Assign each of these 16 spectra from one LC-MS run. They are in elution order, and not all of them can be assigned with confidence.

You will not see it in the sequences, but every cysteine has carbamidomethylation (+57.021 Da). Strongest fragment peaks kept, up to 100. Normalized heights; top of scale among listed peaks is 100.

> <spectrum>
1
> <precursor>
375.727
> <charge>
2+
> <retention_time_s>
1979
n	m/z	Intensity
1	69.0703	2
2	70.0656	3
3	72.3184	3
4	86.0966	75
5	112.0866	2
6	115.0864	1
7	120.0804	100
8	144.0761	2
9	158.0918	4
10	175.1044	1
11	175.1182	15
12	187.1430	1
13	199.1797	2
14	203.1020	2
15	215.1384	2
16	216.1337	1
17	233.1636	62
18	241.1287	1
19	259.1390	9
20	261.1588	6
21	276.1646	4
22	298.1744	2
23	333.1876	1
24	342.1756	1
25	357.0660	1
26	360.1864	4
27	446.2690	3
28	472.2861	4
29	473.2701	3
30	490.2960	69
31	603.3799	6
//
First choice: FTKLGGK
How sure: 50%
Fragment assignments: 86.10 (immonium L/I); 120.08 (immonium F); 261.16 (y3); 360.19 (b3-NH3); 472.29 (b4-H2O); 473.27 (b4-NH3); 490.30 (b4); 603.38 (y6)

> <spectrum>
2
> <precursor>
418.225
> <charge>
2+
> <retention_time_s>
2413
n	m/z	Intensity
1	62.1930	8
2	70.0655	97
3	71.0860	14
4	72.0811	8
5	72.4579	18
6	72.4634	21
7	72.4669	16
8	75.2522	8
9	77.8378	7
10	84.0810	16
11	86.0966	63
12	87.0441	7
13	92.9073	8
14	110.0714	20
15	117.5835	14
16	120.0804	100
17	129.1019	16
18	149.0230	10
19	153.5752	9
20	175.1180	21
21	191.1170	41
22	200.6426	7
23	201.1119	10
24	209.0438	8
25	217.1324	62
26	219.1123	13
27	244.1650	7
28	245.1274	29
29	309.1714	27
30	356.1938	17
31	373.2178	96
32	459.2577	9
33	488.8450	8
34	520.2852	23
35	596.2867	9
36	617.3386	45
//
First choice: FAPFPTR
How sure: 98%
Fragment assignments: 70.07 (immonium P); 120.08 (immonium F); 175.12 (y1); 191.12 (a2); 217.13 (int(PF-CO)); 219.11 (b2); 245.13 (int(PF)); 309.17 (y5^2); 356.19 (y3-NH3); 373.22 (y3); 520.29 (y4); 617.34 (y5)

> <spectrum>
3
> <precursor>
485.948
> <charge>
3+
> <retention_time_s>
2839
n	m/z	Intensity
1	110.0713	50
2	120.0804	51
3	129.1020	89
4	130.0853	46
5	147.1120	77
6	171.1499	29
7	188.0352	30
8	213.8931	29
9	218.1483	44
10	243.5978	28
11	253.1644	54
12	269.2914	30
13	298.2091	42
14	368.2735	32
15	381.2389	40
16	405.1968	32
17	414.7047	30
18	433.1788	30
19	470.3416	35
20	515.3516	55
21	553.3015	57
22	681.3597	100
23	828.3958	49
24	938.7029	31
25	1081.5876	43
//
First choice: IRPGEAGM[+15.9949]LAILAK
How sure: 90%
Fragment assignments: 129.10 (y1-H2O); 130.09 (y1-NH3); 147.11 (y1); 218.15 (y2); 253.16 (b2-NH3); 298.21 (int(LAI)); 414.70 (b8^2); 515.35 (y5); 553.30 (b5); 681.36 (b7); 828.40 (b8)

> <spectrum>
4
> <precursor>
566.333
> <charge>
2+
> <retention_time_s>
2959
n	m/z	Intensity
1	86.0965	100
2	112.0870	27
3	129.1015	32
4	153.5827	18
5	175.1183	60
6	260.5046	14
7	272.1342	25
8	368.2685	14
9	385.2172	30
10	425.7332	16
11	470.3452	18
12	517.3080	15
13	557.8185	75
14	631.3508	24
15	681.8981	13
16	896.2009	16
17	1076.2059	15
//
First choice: RLDVFLVNR
How sure: 90%
Fragment assignments: 86.10 (immonium L/I); 112.09 (immonium R-NH3); 175.12 (y1); 272.13 (y2-NH3); 385.22 (b3); 557.82 (precursor-NH3^2); 631.35 (b5)

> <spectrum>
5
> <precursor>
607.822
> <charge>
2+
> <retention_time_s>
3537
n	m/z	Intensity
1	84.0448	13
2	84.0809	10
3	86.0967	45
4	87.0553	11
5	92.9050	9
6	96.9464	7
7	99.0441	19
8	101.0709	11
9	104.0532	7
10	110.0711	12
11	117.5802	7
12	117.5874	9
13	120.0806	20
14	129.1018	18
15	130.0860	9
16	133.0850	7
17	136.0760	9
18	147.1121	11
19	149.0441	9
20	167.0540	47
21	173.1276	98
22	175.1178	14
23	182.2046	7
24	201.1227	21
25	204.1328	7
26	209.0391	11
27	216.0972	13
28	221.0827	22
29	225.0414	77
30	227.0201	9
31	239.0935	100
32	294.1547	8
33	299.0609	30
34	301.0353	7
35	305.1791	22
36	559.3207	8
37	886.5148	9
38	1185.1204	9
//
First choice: SINTTFFVTGK
How sure: 90%
Fragment assignments: 84.08 (immonium K-NH3); 86.10 (immonium L/I); 87.06 (immonium N); 120.08 (immonium F); 129.10 (y1-H2O); 130.09 (y1-NH3); 147.11 (y1); 173.13 (a2); 201.12 (b2); 204.13 (y2); 305.18 (y3)

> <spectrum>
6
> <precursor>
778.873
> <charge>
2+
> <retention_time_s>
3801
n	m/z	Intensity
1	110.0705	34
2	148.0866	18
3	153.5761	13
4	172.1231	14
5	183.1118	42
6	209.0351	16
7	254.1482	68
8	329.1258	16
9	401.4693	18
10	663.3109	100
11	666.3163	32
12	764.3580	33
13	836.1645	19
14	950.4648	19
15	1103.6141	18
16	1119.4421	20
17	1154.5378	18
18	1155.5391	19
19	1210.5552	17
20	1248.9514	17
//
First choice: LSAMGFSVTPCTTGK
How sure: 90%
Fragment assignments: 183.11 (b2-H2O); 254.15 (b3-H2O); 663.31 (y6); 764.36 (y7); 950.46 (y9); 1154.54 (y11); 1155.54 (y11 isotope)

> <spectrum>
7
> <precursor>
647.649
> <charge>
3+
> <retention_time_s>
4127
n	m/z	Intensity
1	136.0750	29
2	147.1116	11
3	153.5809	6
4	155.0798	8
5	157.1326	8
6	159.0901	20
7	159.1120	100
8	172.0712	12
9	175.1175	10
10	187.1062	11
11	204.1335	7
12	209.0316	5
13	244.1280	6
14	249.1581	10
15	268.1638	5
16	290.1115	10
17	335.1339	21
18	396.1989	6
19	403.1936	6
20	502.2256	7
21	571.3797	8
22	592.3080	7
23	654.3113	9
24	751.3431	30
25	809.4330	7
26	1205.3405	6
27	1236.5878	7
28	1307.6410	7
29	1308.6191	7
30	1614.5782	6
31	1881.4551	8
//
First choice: SVGNYIALEDKPGDMFGK
How sure: 90%
Fragment assignments: 136.08 (immonium Y); 147.11 (y1); 155.08 (int(PG)); 159.11 (a2); 172.07 (int(GN)); 187.11 (b2); 204.13 (y2); 244.13 (b3); 335.13 (int(GNY)); 654.31 (y12^2); 751.34 (y7); 1236.59 (y11); 1307.64 (y12)

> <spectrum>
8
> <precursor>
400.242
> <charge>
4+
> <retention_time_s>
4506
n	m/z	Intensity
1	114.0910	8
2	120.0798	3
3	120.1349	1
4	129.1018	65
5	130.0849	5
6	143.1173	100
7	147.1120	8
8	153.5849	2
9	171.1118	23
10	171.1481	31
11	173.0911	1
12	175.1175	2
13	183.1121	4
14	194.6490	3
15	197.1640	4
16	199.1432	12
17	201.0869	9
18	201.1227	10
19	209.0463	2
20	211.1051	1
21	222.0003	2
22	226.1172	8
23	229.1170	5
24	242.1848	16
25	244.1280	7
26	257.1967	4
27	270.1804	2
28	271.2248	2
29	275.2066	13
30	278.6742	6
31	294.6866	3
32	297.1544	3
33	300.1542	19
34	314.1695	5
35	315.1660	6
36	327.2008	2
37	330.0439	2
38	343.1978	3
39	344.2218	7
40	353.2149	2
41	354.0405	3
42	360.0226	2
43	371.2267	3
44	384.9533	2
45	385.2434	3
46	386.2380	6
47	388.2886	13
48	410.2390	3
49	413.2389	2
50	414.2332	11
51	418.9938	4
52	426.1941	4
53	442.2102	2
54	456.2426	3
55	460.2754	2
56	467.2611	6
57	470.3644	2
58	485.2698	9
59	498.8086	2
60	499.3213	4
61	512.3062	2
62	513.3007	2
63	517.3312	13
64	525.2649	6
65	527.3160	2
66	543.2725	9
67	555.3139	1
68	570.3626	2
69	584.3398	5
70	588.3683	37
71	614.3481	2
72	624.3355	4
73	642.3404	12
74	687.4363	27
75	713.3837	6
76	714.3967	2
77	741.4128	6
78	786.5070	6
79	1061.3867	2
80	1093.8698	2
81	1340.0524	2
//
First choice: GIDKAVEVVVAELKK
How sure: 99%
Fragment assignments: 129.10 (y1-H2O); 130.08 (y1-NH3); 143.12 (a2); 147.11 (y1); 171.11 (b2); 171.15 (int(VV-CO)); 173.09 (int(AE-CO)); 194.65 (y3^2); 199.14 (int(VV)); 201.09 (int(AE)); 201.12 (int(ID-CO)); 229.12 (int(ID)); 242.18 (int(LK)); 244.13 (int(DK)); 257.20 (y2-H2O); 270.18 (int(VVA)); 275.21 (y2); 294.69 (y5^2); 300.15 (int(AVE)); 314.17 (int(AEL)); 315.17 (int(DKA)); 344.22 (y6^2); 353.21 (int(ELK-H2O)); 371.23 (int(ELK)); 385.24 (y7-NH3^2); 386.24 (a4); 388.29 (y3); 413.24 (int(VAEL)); 414.23 (b4); 467.26 (b5-H2O); 485.27 (b5); 498.81 (y9-H2O^2); 499.32 (y4-H2O); 517.33 (y4); 570.36 (y5-H2O); 584.34 (b6); 588.37 (y5); 687.44 (y6); 713.38 (b7); 786.51 (y7)

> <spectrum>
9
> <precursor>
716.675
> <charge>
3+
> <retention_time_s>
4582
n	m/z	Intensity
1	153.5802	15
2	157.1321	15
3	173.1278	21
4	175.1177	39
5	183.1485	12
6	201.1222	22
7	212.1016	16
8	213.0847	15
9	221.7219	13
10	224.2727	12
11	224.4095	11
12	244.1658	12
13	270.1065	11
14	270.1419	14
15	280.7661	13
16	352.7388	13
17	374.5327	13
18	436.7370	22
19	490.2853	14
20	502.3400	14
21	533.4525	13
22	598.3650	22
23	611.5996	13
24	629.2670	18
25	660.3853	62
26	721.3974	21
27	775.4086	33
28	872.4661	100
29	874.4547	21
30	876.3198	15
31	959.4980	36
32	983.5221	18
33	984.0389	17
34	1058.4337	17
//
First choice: YDHNVCSLSLSPDGLMLAR
How sure: 90%
Fragment assignments: 173.13 (int(SL-CO)); 175.12 (y1); 201.12 (int(SL)); 213.08 (int(PD)); 270.11 (int(PDG)); 436.74 (y8^2); 490.29 (y4); 629.27 (b5); 660.39 (y6); 775.41 (y7); 872.47 (y8); 876.32 (b7); 959.50 (y9); 1058.43 (b9-H2O)

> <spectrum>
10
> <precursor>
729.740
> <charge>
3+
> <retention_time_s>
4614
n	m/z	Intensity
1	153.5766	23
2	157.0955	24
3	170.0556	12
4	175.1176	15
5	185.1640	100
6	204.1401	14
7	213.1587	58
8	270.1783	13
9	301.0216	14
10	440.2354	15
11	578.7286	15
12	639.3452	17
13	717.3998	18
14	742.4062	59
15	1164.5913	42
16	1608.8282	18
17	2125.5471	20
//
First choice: IVVGGQSLGVIGEVHPEVLER
How sure: 90%
Fragment assignments: 157.10 (int(VG)); 175.12 (y1); 185.16 (a2); 213.16 (b2); 270.18 (int(LGV)); 440.24 (y7^2); 639.35 (y11^2); 717.40 (y13^2); 742.41 (y6); 1164.59 (y10)

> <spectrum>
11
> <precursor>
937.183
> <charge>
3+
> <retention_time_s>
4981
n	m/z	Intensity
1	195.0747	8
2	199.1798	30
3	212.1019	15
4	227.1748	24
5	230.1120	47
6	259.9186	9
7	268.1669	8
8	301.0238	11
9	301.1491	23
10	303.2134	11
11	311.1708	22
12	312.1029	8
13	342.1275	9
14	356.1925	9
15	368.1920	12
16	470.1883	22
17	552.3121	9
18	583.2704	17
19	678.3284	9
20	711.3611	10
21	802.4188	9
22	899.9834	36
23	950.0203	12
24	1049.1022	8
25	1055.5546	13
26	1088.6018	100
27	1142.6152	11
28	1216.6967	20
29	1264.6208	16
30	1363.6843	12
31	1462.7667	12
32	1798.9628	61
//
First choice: LITQAGVQTVPDEQLKPLFESQVIR
How sure: 60%
Fragment assignments: 199.18 (a2); 212.10 (int(TQ-H2O)); 227.17 (b2); 230.11 (int(TQ)); 301.15 (int(TQA)); 342.13 (int(PDE)); 356.19 (int(QAGV)); 470.19 (int(PDEQ)); 583.27 (int(PDEQL)); 711.36 (int(PDEQLK)); 899.98 (y15^2); 1055.55 (y18-NH3^2); 1088.60 (y9); 1216.70 (y10); 1798.96 (y15)

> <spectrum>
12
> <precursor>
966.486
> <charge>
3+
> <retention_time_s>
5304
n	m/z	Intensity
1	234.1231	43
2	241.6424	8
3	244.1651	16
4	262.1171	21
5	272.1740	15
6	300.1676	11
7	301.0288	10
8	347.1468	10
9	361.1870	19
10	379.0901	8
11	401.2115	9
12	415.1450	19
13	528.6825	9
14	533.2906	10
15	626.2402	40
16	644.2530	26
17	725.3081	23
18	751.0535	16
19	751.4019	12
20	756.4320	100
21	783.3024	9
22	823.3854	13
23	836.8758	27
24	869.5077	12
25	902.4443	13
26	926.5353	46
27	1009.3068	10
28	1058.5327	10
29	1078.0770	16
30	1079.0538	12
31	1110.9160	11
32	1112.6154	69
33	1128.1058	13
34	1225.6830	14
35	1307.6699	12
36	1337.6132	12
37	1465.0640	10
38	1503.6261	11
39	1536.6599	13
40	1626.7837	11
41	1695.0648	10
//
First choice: [-17.0265]-QTSDQTVLQDHEIGHIWGIPAGTLAAR
How sure: 90%
Fragment assignments: 300.17 (y3-NH3); 415.15 (b4); 626.24 (b6-H2O); 644.25 (b6); 725.31 (b7-H2O); 756.43 (y8); 836.88 (b15^2); 869.51 (y9); 926.54 (y10); 1078.08 (y20^2); 1112.62 (y11); 1225.68 (y12)

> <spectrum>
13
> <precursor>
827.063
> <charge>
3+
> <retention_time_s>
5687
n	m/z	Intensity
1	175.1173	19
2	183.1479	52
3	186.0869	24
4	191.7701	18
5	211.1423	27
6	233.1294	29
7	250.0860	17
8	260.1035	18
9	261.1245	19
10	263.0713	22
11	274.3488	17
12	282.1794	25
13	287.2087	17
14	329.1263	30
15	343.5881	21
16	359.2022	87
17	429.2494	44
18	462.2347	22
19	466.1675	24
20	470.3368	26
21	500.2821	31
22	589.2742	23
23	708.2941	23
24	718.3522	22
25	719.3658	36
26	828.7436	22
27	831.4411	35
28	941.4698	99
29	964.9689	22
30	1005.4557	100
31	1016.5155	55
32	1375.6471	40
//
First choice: GRFEDLLGQMVEVPSISM[+15.9949]DPSR
How sure: 90%
Fragment assignments: 175.12 (y1); 359.20 (y3); 708.29 (y6); 718.35 (b6); 831.44 (b7); 941.47 (y9-CH4SO); 1005.46 (y9); 1016.52 (b9); 1375.65 (b12)

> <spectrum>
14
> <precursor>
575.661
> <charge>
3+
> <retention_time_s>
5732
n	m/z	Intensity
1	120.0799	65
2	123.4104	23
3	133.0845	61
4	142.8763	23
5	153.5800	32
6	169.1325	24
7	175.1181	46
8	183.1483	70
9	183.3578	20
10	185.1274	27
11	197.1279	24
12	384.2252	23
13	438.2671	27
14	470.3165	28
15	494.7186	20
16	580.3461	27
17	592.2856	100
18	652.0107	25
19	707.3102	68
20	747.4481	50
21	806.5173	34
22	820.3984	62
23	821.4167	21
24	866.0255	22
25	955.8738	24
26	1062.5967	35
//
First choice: QLAAPVLLVIDGSAMAR
How sure: 90%
Fragment assignments: 175.12 (y1); 384.23 (b4); 580.35 (b6); 592.29 (y6); 707.31 (y7); 806.52 (b8); 820.40 (y8)

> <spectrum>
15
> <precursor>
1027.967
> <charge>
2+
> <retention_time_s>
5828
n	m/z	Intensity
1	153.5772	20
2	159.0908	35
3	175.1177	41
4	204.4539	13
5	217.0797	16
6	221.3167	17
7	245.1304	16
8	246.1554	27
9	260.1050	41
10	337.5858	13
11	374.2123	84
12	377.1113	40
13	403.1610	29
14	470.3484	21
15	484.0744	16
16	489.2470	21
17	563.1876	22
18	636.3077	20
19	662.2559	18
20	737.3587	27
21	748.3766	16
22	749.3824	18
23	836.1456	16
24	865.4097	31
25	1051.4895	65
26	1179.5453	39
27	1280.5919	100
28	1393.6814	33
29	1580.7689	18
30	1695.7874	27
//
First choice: VCTDWITQWQTFDQAR
How sure: 99%
Fragment assignments: 159.09 (immonium W); 175.12 (y1); 217.08 (int(TD)); 246.16 (y2); 260.11 (b2); 374.21 (y3); 377.11 (int(CTD)); 403.16 (int(TDW)); 563.19 (int(CTDW)); 636.31 (y5); 662.26 (b5); 737.36 (y6); 865.41 (y7); 1051.49 (y8); 1179.55 (y9); 1280.59 (y10); 1393.68 (y11)

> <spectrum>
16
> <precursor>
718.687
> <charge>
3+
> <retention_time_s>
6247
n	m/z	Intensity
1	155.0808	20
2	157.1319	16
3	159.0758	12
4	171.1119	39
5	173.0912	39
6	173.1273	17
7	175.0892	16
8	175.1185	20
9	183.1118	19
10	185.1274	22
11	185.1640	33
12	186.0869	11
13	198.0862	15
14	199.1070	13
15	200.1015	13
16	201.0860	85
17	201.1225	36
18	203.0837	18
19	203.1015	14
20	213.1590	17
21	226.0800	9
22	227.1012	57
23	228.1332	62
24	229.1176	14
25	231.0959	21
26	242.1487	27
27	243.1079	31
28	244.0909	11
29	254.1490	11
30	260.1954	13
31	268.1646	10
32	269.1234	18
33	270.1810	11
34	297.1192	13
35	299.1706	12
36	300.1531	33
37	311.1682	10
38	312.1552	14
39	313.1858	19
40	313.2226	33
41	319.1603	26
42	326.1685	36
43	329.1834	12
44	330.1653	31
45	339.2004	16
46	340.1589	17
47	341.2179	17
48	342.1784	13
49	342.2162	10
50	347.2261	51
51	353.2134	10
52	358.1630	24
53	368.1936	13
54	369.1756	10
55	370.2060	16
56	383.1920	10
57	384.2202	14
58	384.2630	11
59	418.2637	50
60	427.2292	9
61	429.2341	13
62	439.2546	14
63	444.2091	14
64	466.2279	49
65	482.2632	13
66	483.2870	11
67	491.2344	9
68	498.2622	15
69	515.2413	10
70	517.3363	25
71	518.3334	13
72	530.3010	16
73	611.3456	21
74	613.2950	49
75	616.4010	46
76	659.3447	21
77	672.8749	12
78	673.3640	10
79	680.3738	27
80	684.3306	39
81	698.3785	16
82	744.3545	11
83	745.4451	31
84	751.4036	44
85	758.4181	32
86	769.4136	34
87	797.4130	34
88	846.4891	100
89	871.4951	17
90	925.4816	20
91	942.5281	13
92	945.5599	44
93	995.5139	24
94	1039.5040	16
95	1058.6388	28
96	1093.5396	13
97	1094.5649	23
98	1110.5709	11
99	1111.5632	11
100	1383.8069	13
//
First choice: AEVMSLQDAVANGALAFFGDK
How sure: 99%
Fragment assignments: 173.09 (a2); 201.09 (b2); 300.15 (b3); 319.16 (y3); 466.23 (y4); 613.30 (y5); 684.33 (y6); 797.41 (y7); 925.48 (y9); 1039.50 (y10); 1093.54 (y11-NH3)
Probable co-eluting peptide: AVGIAAGASAPEVLVTEVVASLK/3 at m/z 718.08, with 171.11 (b2); 228.13 (b3); 260.20 (y2); 341.22 (b4); 347.23 (y3); 418.26 (y4); 483.29 (b6); 611.35 (b8); 616.40 (y6); 698.38 (b9); 745.45 (y7); 769.41 (b10); 846.49 (y8); 945.56 (y9); 995.51 (b12); 1058.64 (y10); 1383.81 (y13)

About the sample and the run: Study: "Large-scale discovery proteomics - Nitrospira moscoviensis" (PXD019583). Taxon: Nitrospira moscoviensis. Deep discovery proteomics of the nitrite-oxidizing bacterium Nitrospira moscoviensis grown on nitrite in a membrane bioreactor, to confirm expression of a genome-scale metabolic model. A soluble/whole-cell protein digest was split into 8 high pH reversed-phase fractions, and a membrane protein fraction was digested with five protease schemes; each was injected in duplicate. Sample details: run type: fraction series; strain: M-1; genome: NZ_CP011801.1; material: cells; medium: NOB mineral salts medium with nitrite; setting: membrane bioreactor, steady state; extract: soluble protein fraction, high pH reversed-phase fractionated; fraction: high pH fraction 7. Proteolysis: trypsin. Mass spectrometer used: Q Exactive.